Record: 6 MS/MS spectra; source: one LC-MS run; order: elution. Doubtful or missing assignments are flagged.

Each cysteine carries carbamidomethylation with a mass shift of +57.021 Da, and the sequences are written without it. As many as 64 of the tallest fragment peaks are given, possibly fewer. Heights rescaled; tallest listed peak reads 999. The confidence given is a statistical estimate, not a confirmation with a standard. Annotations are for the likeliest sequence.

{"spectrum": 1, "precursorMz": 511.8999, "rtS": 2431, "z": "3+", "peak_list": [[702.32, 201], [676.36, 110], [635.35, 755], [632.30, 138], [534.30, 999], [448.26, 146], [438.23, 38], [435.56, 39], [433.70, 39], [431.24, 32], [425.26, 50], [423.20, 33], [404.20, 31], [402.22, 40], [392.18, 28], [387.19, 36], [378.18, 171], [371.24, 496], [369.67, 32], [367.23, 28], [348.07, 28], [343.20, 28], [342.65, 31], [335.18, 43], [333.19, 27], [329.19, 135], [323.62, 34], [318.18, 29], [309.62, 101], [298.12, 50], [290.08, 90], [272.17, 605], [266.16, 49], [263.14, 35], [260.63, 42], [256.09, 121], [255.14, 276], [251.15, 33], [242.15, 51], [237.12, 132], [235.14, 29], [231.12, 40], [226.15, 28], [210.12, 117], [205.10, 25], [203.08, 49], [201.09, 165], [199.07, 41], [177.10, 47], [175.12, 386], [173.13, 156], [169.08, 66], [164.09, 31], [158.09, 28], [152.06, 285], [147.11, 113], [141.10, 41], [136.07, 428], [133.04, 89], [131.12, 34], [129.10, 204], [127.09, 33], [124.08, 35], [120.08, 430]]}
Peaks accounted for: [(175.12, "y1 +R"), (272.17, "y2 +P"), (371.24, "y3 +V"), (534.30, "y4 +Y"), (635.35, "y5 +T"), (318.18, "y5(2+)"), (266.16, "b2 +KH"), (158.09, "y1-NH3"), (255.14, "y2-NH3"), (402.22, "y7-H3PO4(2+)"), (335.18, "b3-H3PO4"), (448.26, "b4-H3PO4"), (235.14, "int. YV-CO"), (263.14, "int. YV"), (136.07, "imm Y")]
Match: KHS(+79.97)LSS(+79.97)VTYVPR 55%; KHS(+79.97)LS(+79.97)SVTYVPR 25%; KHSLS(+79.97)S(+79.97)VTYVPR 15%
The site of the modification is ambiguous.

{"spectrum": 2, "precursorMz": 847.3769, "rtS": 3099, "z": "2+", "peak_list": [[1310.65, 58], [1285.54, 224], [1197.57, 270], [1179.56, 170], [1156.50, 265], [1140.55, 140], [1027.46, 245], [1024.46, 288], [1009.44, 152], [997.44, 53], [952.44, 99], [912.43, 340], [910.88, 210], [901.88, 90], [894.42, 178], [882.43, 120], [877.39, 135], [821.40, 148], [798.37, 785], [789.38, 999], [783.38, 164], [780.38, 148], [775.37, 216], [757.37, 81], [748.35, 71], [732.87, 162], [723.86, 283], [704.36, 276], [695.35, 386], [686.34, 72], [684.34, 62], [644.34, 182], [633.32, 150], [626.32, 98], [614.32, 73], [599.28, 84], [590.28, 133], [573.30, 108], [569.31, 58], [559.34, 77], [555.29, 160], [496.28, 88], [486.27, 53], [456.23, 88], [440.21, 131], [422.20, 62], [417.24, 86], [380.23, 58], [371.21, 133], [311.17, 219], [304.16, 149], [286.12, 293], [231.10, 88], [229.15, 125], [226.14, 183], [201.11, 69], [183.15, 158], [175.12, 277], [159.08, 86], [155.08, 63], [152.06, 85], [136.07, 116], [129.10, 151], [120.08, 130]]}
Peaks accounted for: [(175.12, "y1 +R"), (304.16, "y2 +E"), (417.24, "y3 +I"), (286.12, "b3 +MGP"), (456.23, "b5 +LG"), (569.31, "b6 +L"), (684.34, "b7 +D"), (821.40, "b8 +H"), (952.44, "b9 +M"), (486.27, "y4-H3PO4"), (573.30, "y5-H3PO4"), (644.34, "y6-H3PO4"), (775.37, "y7-H3PO4"), (912.43, "y8-H3PO4"), (1027.46, "y9-H3PO4"), (1140.55, "y10-H3PO4"), (1197.57, "y11-H3PO4"), (599.28, "y11-H3PO4(2+)"), (1310.65, "y12-H3PO4"), (704.36, "y13-H3PO4(2+)"), (732.87, "y14-H3PO4(2+)"), (496.28, "int. PLGLD")]
Match: MGPLGLDHMASS(+79.97)IER 85%; MGPLGLDHMAS(+79.97)SIER 15%
The site of the modification is ambiguous.
Share of listed intensity explained: 32%
Backbone bonds with an ion: 9 of 14

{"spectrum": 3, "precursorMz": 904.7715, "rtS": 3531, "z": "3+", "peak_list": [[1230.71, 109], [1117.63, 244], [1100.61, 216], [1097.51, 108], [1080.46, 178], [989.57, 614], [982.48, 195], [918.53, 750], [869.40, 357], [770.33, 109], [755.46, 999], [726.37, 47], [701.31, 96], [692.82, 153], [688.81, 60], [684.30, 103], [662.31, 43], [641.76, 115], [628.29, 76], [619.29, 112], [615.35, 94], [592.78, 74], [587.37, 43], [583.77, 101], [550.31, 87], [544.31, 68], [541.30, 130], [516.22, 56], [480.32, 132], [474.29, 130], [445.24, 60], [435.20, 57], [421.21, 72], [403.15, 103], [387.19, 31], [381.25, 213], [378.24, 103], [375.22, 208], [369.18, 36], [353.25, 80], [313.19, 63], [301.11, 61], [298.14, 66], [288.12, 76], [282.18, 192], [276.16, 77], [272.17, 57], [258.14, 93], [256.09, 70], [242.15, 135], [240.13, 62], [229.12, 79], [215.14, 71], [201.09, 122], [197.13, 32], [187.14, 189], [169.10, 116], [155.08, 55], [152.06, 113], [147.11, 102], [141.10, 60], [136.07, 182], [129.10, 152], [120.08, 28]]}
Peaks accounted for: [(147.11, "y1 +K"), (276.16, "y2 +E"), (375.22, "y3 +V"), (474.29, "y4 +V"), (587.37, "y5 +L"), (755.46, "y7 +PA"), (378.24, "y7(2+)"), (918.53, "y8 +Y"), (989.57, "y9 +A"), (1117.63, "y10 +Q"), (1230.71, "y11 +L"), (258.14, "b2 +KE"), (387.19, "b3 +E"), (701.31, "b6 +ENA"), (1080.46, "b9 +S(+79.97)VI"), (641.76, "b11(2+) +DS"), (129.10, "y1-H2O"), (550.31, "y10-H2O(2+)"), (240.13, "b2-H2O"), (369.18, "b3-H2O"), (770.33, "b7-H3PO4"), (869.40, "b8-H3PO4"), (435.20, "b8-H3PO4(2+)"), (982.48, "b9-H3PO4"), (1097.51, "b10-H3PO4"), (592.78, "b11-H3PO4(2+)"), (628.29, "b12-H3PO4(2+)"), (692.82, "b13-H3PO4(2+)"), (141.10, "int. PA-CO"), (169.10, "int. PA"), (201.09, "int. AE"), (229.12, "int. ID"), (242.15, "int. LQ"), (282.18, "int. PAL"), (288.12, "int. SAE"), (313.19, "int. LQA"), (381.25, "int. PALV"), (403.15, "int. DSAE"), (445.24, "int. YPAL"), (480.32, "int. PALVV")]
Match: KEEENAS(+79.97)VIDSAELQAYPALVVEK 99%
Share of listed intensity explained: 76%
Backbone bonds with an ion: 15 of 23

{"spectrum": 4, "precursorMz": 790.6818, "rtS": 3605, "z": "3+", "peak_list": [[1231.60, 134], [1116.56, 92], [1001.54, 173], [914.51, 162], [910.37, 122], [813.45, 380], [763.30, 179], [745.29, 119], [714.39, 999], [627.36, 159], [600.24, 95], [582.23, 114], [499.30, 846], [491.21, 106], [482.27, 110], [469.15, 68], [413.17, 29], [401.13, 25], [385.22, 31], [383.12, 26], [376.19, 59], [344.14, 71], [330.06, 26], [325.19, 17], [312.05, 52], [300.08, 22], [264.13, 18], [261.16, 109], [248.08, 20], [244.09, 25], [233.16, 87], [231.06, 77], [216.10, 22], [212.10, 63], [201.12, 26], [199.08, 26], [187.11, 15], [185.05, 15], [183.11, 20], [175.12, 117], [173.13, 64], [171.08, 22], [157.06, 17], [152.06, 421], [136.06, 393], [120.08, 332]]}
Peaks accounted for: [(175.12, "y1 +R"), (499.30, "y4 +PNL"), (627.36, "y5 +Q"), (714.39, "y6 +S"), (813.45, "y7 +V"), (914.51, "y8 +T"), (1001.54, "y9 +S"), (1116.56, "y10 +D"), (1231.60, "y11 +D"), (385.22, "y3-NH3"), (482.27, "y4-NH3"), (173.13, "int. TV-CO"), (183.11, "int. TV-H2O"), (187.11, "int. VS"), (201.12, "int. TV"), (212.10, "int. PN"), (216.10, "int. SQ"), (231.06, "int. DD"), (233.16, "int. IF-CO"), (261.16, "int. IF"), (325.19, "int. PNL"), (344.14, "int. LDD"), (376.19, "int. FLD"), (491.21, "int. FLDD"), (120.08, "imm F")]
Match: YS(+79.97)SCSTIFLDDSTVSQPNLR 30%; YSSCS(+79.97)TIFLDDSTVSQPNLR 25%; YSS(+79.97)CSTIFLDDSTVSQPNLR 20%; YSSCST(+79.97)IFLDDSTVSQPNLR 20%
The site of the modification is ambiguous.

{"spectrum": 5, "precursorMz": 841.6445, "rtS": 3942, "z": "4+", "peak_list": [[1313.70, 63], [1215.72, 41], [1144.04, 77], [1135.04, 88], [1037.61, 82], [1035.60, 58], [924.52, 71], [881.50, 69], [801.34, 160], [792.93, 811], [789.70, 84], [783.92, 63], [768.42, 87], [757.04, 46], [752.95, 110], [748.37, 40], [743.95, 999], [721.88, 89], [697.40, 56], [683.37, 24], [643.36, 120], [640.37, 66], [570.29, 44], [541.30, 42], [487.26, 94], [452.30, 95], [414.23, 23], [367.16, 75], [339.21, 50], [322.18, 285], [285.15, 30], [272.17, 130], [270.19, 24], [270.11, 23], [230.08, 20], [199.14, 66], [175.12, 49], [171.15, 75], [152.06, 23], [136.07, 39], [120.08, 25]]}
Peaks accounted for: none
Match: unidentified

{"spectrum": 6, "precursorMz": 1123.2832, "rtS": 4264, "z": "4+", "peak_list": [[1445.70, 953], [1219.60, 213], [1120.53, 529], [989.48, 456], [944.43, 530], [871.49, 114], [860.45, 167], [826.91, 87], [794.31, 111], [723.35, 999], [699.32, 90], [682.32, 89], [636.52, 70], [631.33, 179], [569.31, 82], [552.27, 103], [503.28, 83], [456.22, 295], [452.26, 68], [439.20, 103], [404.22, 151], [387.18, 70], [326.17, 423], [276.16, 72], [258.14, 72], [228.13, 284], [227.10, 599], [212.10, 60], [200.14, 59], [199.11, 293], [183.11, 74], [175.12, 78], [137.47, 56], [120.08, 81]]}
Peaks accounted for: [(276.16, "y2 +EK"), (404.22, "y3 +Q"), (503.28, "y4 +V"), (631.33, "y5 +Q"), (860.45, "y7 +TQ"), (989.48, "y8 +E"), (1120.53, "y9 +M"), (1219.60, "y10 +V"), (1445.70, "y12 +PE"), (723.35, "y12(2+)"), (228.13, "b2 +IN"), (456.22, "b4 +NN"), (569.31, "b5 +I"), (258.14, "y2-H2O"), (387.18, "y3-NH3"), (439.20, "b4-NH3"), (552.27, "b5-NH3"), (200.14, "a2"), (199.11, "int. PE-CO"), (227.10, "int. PE"), (326.17, "int. PEV"), (120.08, "imm F")]
Match: INNNIFSS(+79.97)PEDDMVVAPVTHVSVTLDGIPEVMETQQVQEK 55%; INNNIFS(+79.97)SPEDDMVVAPVTHVSVTLDGIPEVMETQQVQEK 15%; INNNIFSSPEDDMVVAPVTHVS(+79.97)VTLDGIPEVMETQQVQEK 10%; INNNIFSSPEDDMVVAPVTHVSVT(+79.97)LDGIPEVMETQQVQEK 5%
The site of the modification is ambiguous.

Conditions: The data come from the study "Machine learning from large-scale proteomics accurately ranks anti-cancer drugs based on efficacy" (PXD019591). In terms of species, the sample is from Homo sapiens. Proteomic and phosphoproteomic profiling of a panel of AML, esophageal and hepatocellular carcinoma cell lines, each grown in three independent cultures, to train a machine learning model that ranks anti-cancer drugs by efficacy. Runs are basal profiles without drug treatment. The sample: material: cancer cell line. The proteins had been digested by trypsin. The spectra were recorded on Q Exactive Plus.